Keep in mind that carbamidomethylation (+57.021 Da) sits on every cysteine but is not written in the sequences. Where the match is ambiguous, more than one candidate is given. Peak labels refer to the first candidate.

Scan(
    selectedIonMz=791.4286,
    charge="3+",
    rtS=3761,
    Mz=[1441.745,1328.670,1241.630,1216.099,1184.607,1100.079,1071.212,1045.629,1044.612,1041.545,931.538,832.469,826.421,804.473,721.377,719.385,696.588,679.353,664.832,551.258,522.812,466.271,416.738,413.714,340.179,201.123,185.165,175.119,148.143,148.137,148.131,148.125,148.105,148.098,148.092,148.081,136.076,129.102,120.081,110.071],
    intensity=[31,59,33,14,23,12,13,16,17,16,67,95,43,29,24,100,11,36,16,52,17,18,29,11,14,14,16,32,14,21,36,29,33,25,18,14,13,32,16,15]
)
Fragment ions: 719.39 [b6], 832.47 [b7], 931.54 [b8], 1328.67 [y13], 551.26 [y5], 826.42 [y7], 679.35 [y6], 1241.63 [y12], 175.12 [y1], 1441.75 [y14], 804.47 [a7], 416.74 [b7++], 721.38 [y14++], 1184.61 [y11], 466.27 [b8++], 1044.61 [b9], 522.81 [b9++], 120.08 [F immonium], 664.83 [y13++], 340.18 [y6++], 201.12 [LS internal], 1100.08 [y21-NH3++], 413.71 [y7++]
Call: RTLFSNIVLSGGSTLFKGFGDR
ID confidence: 90%
Mods: none; Chemical formula: C107H170N30O31; Precursor mass error: -0.4 ppm; Share of listed intensity explained: 70%; Backbone bonds with an ion: 10 of 21; From protein: Alpha-centractin (ACTR1A, P61163); Protein's organism: Homo sapiens; Precursor neutral mass: 2371.264 Da

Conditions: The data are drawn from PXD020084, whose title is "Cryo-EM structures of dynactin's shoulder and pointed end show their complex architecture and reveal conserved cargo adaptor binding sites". The sample derives from Homo sapiens. Recorded for this sample: run type: fraction series; material: purified dynactin complex from brain; treatment: BS3 crosslinking; dose: 1.5 mM BS3; time: 2 hours crosslinking at 4 °C; extract: strong cation exchange crosslink enrichment; fraction: SCX fractions 20-21. Digestion protease: trypsin. Tandem mass spectra were obtained on Orbitrap Fusion Lumos.